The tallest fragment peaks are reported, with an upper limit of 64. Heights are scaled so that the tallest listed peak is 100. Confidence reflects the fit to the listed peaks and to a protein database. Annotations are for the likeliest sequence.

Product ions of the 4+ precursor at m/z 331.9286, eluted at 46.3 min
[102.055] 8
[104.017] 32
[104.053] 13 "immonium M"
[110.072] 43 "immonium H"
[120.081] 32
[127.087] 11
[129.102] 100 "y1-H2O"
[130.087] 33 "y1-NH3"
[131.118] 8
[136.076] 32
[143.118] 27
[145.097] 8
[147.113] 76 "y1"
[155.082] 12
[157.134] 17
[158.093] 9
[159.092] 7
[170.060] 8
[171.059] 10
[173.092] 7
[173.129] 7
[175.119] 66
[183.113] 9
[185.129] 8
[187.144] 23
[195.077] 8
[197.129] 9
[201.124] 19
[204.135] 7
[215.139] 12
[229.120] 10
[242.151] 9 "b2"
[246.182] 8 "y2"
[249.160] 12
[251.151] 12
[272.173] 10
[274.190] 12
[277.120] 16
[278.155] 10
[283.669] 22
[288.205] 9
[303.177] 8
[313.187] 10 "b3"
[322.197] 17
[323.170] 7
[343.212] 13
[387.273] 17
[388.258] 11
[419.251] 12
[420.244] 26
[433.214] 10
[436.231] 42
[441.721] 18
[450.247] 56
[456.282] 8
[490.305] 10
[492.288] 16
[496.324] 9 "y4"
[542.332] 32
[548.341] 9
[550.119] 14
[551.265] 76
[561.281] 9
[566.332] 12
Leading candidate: LQAMM(ox)THLHVK, probability 60%; LQAM(ox)MTHLHVK, probability 40%
Observed mass: 1323.685 Da

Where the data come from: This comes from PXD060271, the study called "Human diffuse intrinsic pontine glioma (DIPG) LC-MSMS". Sample species: Homo sapiens. Proteins were subjected to digestion with trypsin. Fragmentation: HCD; instrument: Q Exactive HF.